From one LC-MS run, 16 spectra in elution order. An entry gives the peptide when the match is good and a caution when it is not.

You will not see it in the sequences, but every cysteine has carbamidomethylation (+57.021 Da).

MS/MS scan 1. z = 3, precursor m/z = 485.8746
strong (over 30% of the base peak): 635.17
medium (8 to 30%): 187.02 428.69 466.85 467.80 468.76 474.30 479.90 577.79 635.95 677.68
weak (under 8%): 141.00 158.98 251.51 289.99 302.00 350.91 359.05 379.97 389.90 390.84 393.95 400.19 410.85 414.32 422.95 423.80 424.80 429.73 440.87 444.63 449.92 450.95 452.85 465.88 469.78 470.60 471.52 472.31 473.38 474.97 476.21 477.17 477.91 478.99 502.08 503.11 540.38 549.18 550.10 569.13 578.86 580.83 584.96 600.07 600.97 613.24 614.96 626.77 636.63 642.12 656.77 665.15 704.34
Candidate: GEDGQLGHGDAEDR 0.70; else none of these 0.30
Fragment assignments: b2 (187.02); b3 (302.00); y7 2+ (400.19); y8 2+ (428.69); y13 3+ (466.85); y4-H2O (472.31); precursor-H2O 3+ (479.90); y11 2+ (577.79); y12 2+ (635.17)

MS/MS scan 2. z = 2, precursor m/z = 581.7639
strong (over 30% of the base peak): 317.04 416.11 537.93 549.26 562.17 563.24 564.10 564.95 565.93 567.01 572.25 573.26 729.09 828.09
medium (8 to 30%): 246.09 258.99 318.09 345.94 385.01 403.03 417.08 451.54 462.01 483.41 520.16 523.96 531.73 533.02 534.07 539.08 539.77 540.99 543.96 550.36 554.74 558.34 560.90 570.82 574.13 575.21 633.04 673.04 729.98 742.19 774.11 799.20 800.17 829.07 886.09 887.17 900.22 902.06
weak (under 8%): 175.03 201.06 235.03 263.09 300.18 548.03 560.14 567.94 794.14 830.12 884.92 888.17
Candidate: EM[Oxidation]SGYYVAAR 0.95
Backbone bonds with an ion: 6 of 9
Fragment assignments: y1 (175.03); y2 (246.09); b2-H2O (258.99); y3-NH3 (300.18); y3 (317.04); b3-H2O (345.94); b4-H2O (403.03); y4 (416.11); y4 isotope (417.08); b6-H2O (729.09); y6 (742.19); y7 (799.20); y7 isotope (800.17)

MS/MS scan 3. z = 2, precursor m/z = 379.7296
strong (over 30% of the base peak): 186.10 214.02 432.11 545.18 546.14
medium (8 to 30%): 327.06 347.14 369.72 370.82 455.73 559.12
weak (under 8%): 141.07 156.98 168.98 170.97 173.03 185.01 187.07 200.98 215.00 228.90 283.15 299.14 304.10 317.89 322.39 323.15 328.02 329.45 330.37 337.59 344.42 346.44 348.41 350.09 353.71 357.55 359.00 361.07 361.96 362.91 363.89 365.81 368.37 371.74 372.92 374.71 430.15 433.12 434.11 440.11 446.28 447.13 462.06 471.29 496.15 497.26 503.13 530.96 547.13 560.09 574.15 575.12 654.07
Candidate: unassigned

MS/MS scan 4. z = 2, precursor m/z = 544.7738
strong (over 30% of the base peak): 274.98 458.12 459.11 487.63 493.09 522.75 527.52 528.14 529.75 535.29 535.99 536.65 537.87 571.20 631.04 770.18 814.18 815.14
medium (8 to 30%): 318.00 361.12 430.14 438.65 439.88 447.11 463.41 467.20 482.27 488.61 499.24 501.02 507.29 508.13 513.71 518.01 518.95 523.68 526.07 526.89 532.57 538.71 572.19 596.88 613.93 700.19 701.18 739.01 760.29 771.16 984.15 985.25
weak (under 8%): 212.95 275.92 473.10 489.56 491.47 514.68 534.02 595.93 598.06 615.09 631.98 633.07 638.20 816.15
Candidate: NCNELPTLK 0.85; else none of these 0.15
Backbone bonds with an ion: 6 of 8
Fragment assignments: b2 (274.98); y3 (361.12); y4 (458.12); y4 isotope (459.11); y8 2+ (487.63); b4-NH3 (501.02); b4 (518.01); b4 isotope (518.95); precursor-H2O 2+ (535.99); y5 (571.20); b5-NH3 (613.93); b5-NH3 isotope (615.09); b5 (631.04); b5 isotope (631.98); y6 (700.19); y6 isotope (701.18); y7 (814.18); y7 isotope (815.14)

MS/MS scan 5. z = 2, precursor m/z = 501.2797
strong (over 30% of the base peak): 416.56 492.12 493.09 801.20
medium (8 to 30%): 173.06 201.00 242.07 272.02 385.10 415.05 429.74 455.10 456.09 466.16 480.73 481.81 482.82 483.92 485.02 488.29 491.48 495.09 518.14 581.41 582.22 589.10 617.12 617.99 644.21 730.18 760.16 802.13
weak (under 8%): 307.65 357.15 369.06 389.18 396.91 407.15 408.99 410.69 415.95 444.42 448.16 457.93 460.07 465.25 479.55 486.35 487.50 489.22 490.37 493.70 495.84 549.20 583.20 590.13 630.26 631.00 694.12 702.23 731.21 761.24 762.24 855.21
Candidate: AEALVELEK 0.90
Backbone bonds with an ion: 6 of 8
Fragment assignments: a2 (173.06); b2 (201.00); b3 (272.02); b4 (385.10); y3 (389.18); b5-H2O or y8 2+ (466.16); b5 (483.92); b5 isotope (485.02); precursor-H2O 2+ (492.12); y4 (518.14); y5 (617.12); y5 isotope (617.99); y6 (730.18); y6 isotope (731.21); y7 (801.20); y7 isotope (802.13); b8 (855.21)

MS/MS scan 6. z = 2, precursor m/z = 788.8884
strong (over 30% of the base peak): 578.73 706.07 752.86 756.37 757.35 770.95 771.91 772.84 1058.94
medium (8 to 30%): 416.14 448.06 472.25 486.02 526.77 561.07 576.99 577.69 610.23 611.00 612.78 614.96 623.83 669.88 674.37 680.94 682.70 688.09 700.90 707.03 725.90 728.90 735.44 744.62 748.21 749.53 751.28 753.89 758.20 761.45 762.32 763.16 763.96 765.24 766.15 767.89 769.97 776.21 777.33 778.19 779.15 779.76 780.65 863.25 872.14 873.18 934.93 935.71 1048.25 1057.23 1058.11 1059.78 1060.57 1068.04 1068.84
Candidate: unassigned

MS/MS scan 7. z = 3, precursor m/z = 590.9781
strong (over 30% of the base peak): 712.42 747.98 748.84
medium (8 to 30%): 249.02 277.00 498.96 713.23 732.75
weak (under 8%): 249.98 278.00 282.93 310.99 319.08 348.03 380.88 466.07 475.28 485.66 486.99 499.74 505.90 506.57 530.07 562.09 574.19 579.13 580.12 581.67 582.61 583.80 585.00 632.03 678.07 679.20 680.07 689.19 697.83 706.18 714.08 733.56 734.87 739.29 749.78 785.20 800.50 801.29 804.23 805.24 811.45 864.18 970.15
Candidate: YIAPEQVPIQFGGHSK 0.95
Backbone bonds with an ion: 3 of 15
Fragment assignments: a2 (249.02); b2 (277.00); b3 (348.03); y13 3+ (475.28); y9 2+ (485.66); y14 3+ (498.96); precursor-H2O 3+ (585.00); y13 2+ (712.42); y14 2+ (747.98)

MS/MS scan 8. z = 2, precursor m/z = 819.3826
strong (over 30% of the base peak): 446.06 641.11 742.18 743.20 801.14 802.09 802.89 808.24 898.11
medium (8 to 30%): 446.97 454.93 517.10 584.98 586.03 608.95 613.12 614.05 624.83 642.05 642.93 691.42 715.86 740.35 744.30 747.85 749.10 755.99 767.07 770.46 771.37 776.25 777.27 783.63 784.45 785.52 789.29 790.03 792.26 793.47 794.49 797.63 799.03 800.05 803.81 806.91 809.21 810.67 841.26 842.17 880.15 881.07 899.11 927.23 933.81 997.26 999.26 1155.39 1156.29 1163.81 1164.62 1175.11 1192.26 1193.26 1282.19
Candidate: WAVEFTDNSAAPSSR 0.30; else none of these 0.70
Fragment assignments: y4 (446.06); y4 isotope (446.97); y5 (517.10); y12 2+ (641.11); y8 (789.29); precursor-H2O 2+ (810.67)

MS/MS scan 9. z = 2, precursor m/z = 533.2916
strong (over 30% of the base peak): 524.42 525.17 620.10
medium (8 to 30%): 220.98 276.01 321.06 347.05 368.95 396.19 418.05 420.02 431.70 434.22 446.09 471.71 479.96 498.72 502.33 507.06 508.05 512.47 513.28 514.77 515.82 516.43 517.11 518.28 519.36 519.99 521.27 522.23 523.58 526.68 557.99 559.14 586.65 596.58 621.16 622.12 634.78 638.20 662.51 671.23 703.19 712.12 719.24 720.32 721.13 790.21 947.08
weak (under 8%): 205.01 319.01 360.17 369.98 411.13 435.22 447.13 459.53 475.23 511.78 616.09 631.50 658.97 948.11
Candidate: FGAAVLSCLK 0.85; else none of these 0.15
Backbone bonds with an ion: 7 of 9
Fragment assignments: b2 (205.01); b3 (276.01); a4 (319.01); b4 (347.05); y6 2+ (360.17); y3 (420.02); b5 (446.09); b5 isotope (447.13); y9 2+ (459.53); y4 (507.06); y4 isotope (508.05); precursor-H2O 2+ (524.42); precursor-NH3 2+ (525.17); b6 (559.14); y5 (620.10); y5 isotope (621.16); y6 (719.24); y6 isotope (720.32); y7 (790.21)

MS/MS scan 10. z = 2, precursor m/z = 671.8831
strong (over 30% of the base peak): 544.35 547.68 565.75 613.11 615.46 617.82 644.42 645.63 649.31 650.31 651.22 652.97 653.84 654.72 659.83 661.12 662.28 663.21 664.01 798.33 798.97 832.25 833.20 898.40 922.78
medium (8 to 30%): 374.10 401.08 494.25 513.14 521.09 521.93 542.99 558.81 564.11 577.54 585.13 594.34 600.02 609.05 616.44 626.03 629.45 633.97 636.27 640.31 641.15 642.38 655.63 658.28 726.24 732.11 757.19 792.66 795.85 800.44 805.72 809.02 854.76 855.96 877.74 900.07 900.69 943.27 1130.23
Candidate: not identified

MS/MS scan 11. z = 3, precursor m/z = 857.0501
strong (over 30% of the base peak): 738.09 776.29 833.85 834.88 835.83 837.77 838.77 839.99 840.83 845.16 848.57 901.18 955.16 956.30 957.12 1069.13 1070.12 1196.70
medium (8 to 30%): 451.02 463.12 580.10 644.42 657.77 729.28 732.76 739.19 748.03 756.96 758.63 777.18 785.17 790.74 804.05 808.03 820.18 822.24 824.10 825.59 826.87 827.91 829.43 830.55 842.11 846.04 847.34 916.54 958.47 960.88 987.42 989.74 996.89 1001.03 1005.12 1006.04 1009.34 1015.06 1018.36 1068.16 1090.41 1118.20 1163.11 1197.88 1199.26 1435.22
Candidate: none found

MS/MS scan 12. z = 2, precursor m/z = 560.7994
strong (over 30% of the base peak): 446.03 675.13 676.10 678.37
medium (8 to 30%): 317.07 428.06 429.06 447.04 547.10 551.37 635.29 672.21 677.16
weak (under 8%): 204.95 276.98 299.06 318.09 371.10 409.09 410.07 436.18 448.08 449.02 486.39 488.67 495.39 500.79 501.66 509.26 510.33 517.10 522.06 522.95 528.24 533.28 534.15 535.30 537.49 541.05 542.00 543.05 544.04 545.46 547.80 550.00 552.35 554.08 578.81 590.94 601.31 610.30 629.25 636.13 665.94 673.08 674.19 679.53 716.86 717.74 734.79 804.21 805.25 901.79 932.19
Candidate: no reliable match

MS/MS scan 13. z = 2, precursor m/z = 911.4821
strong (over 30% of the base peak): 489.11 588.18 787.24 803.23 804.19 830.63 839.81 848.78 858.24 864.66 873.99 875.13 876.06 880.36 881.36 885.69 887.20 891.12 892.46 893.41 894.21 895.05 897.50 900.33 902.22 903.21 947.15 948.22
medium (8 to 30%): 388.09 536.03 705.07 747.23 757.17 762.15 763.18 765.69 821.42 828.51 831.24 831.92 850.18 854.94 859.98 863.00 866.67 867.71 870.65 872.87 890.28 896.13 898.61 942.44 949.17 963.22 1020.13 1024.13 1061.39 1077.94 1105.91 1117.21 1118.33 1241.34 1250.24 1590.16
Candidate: no reliable match

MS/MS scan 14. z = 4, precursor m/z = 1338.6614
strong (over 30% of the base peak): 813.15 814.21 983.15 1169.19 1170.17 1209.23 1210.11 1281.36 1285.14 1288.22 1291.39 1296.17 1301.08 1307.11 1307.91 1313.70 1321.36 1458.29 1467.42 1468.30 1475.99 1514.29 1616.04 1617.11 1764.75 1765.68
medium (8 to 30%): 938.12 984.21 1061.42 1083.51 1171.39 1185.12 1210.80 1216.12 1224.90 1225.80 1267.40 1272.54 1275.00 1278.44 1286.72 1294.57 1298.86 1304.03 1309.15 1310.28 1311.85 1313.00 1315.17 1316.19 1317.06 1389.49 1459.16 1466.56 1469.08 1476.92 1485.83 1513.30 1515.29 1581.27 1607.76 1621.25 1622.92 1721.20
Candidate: no reliable match

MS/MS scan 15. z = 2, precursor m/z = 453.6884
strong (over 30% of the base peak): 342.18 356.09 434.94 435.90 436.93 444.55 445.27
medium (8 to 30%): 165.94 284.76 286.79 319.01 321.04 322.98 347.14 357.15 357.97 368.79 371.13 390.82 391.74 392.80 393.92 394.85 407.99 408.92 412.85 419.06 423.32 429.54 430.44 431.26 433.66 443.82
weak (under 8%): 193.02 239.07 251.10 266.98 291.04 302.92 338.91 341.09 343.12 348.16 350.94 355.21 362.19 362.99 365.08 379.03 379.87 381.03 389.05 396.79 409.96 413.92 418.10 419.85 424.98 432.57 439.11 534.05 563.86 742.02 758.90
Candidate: no reliable match

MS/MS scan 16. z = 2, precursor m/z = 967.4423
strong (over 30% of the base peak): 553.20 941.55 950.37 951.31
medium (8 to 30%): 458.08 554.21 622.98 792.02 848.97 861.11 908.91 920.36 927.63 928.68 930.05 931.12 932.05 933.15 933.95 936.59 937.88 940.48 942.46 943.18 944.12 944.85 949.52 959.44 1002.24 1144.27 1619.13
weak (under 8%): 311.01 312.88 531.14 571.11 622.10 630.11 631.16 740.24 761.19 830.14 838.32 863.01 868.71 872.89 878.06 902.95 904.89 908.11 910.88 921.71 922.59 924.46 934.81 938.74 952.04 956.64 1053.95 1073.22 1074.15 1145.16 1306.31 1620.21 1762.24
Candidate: none found

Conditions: enzyme=trypsin. Tandem mass spectra were obtained by CID. Expect fragment mass errors of up to 0.5 m/z.